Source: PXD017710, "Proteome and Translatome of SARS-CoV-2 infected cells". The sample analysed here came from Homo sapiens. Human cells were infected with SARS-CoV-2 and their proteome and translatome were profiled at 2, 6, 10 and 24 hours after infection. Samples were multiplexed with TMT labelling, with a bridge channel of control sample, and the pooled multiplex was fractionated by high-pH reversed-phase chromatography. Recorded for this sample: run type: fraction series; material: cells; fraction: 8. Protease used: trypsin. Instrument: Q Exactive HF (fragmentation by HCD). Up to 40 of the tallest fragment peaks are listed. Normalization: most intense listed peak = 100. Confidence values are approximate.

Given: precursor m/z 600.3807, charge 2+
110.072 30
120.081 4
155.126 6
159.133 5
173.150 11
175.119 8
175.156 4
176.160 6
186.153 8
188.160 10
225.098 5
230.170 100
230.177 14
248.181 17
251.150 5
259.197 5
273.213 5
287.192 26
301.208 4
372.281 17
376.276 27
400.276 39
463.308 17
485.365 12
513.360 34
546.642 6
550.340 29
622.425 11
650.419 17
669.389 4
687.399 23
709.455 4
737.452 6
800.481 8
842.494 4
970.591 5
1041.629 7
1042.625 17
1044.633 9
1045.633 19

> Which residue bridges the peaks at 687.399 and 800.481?
A gap of 113.082 fits leucine or isoleucine (L/I), residue mass 113.084.

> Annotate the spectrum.
intact tag 230.170; b2 400.276; b3 513.360; imm(H) 110.072; y3 550.340; y1 376.276; b1 287.192; y4 687.399; b4 650.419; a2 372.281; y2 463.308; a3 485.365; a4 622.425; y5 800.481; b5 737.452; internal-HS 225.098; a1 259.197; internal-LH 251.150; a5 709.455; y4-H2O 669.389

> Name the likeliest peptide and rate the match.
[TMT6plex]-GLLHSSK[TMT6plex] 99%

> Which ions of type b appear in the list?
b1, b2, b3, b4 and b5.

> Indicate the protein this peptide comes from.
Cell division cycle protein 23 homolog (CDC23, Q9UJX2), residues 47 to 53 (shared; other genes: 1).